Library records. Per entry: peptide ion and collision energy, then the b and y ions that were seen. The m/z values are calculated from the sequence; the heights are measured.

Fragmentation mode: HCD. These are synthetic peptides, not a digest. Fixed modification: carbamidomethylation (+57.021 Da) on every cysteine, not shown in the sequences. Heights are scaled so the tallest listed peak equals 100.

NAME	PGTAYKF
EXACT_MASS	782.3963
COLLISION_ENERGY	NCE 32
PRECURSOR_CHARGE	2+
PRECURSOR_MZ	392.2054
idx          m/z          intensità    assegnazione
===================================================
1            166.086      100          y1
2            294.181      85           y2
3            327.166      70           b4
4            256.129      59           b3
5            155.081      58           b2
6            686.351      28           y6
7            457.245      16           y3
8            618.325      11           b6
9            490.230      10           b5

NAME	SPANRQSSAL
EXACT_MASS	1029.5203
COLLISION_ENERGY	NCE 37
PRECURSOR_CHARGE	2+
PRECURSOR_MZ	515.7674
idx          m/z          intensità    assegnazione
===================================================
1            846.443      100          y8
2            132.102      56           y1
3            203.139      39           y2
4            775.406      35           y7
5            828.396      32           b8
6            185.092      30           b2
7            741.364      25           b7
8            899.433      25           b9
9            327.670      18           b6^2
10           472.251      16           y9^2
11           371.186      15           b7^2
12           256.129      13           b3
13           661.363      11           y6
14           526.273      10           b5
15           654.332      10           b6

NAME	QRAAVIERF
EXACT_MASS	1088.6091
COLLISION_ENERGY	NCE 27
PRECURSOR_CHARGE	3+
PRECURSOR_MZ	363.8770
idx          m/z          intensità    assegnazione
===================================================
1            564.314      100          y4
2            427.241      88           b4
3            451.230      83           y3
4            526.310      61           b5
5            322.187      15           y2
6            166.086      12           y1
7            282.661      11           y4^2
8            356.204      11           b3
9            663.382      10           y5
10           481.283      7            y8^2
11           214.124      6            b4^2
12           285.167      5            b2
13           178.606      3            b3^2
14           226.119      1            y3^2
15           639.394      1            b6
16           734.420      1            y6

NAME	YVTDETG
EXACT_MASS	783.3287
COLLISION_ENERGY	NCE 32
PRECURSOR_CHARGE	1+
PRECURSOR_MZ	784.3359
idx          m/z          intensità    assegnazione
===================================================
1            263.139      100          b2
2            479.214      23           b4
3            177.087      21           y2
4            364.187      17           b3
5            306.130      10           y3
6            608.256      8            b5
7            522.204      7            y5

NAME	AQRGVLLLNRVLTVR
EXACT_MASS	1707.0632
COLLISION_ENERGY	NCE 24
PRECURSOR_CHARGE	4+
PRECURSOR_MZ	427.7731
idx          m/z          intensità    assegnazione
===================================================
1            485.811      100          y8^2
2            542.353      89           y9^2
3            598.896      30           y10^2
4            429.269      28           y7^2
5            512.294      26           b5
6            625.378      20           b6
7            546.349      12           y14^3
8            313.193      7            b6^2
9            503.663      7            y13^3
10           256.651      4            b5^2
11           361.905      4            y9^3
12           399.599      4            y10^3
13           738.462      4            b7
14           369.735      3            b7^2
15           375.235      3            y3
16           175.119      2            y1
17           324.210      2            y8^3
18           488.319      2            y4

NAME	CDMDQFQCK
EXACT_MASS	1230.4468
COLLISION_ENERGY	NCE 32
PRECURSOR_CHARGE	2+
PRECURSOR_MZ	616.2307
idx          m/z          intensità    assegnazione
===================================================
1            276.065      100          b2
2            147.113      80           y1
3            307.143      71           y2
4            825.356      64           y6
5            956.396      60           y7
6            582.270      48           y4
7            710.329      30           y5
8            522.132      27           b4
9            435.202      26           y3
10           1071.423     25           y8
11           407.105      23           b3
12           413.182      7            y6^2

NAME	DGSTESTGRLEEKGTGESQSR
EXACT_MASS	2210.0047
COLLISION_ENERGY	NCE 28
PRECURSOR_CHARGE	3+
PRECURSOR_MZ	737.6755
idx          m/z          intensità    assegnazione
===================================================
1            821.375      100          y8
2            861.424      99           y16^2
3            925.946      68           y17^2
4            976.469      45           y18^2
5            663.306      39           y6
6            539.760      38           y10^2
7            475.239      33           y9^2
8            764.353      32           y7
9            817.908      31           y15^2
10           767.384      29           y14^2
11           724.337      26           b14^2
12           260.088      23           b3
13           1133.507     18           b11
14           173.056      17           b2
15           477.242      16           y4
16           774.860      16           b15^2
17           1262.550     16           b12
18           949.470      11           y9
19           606.284      10           y5
20           490.178      9            b5
21           695.826      9            b13^2
22           1019.985     8            y19^2
23           175.119      5            y1
24           660.823      5            y12^2
25           803.371      5            b16^2
26           867.892      5            b17^2
27           891.380      5            b9
28           1004.464     5            b10
29           1078.512     5            y10
30           361.135      4            b4
31           411.191      4            y8^2
32           604.281      4            y11^2
33           631.778      4            b12^2
34           262.151      3            y2
35           567.257      3            b11^2
36           577.210      3            b6
37           390.210      2            y3
38           1018.954     2            b20^2
39           1390.645     2            b13